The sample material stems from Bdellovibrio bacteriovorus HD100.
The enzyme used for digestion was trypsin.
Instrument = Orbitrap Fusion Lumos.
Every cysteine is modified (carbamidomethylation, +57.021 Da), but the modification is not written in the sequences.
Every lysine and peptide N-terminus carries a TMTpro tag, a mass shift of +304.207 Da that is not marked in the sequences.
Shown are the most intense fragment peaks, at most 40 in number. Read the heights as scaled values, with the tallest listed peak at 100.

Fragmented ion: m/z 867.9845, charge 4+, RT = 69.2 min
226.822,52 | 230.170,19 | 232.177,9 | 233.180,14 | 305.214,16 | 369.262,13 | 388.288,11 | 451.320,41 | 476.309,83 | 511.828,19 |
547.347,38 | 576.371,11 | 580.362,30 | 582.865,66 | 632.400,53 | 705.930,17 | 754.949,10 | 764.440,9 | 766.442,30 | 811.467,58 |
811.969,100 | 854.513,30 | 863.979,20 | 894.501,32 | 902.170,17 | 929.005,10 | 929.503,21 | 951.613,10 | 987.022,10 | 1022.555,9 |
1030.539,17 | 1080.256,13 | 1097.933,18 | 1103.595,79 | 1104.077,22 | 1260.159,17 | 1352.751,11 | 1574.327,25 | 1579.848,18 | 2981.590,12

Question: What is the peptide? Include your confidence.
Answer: KVDAAAVFSDDEKGTQGAWEK
ID confidence: 99%
Also possible: none

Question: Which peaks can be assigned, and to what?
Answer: {"y1": 451.320, "y2": 580.362, "y3": 766.442, "y5": 894.501, "y6": 1022.555, "b1++": 369.262, "b3": 951.613, "b3++": 476.309, "b4++": 511.828, "b5++": 547.347, "b6++": 582.865, "b7++": 632.400, "b8++": 705.930, "b12++": 929.005, "tag ion": 305.214}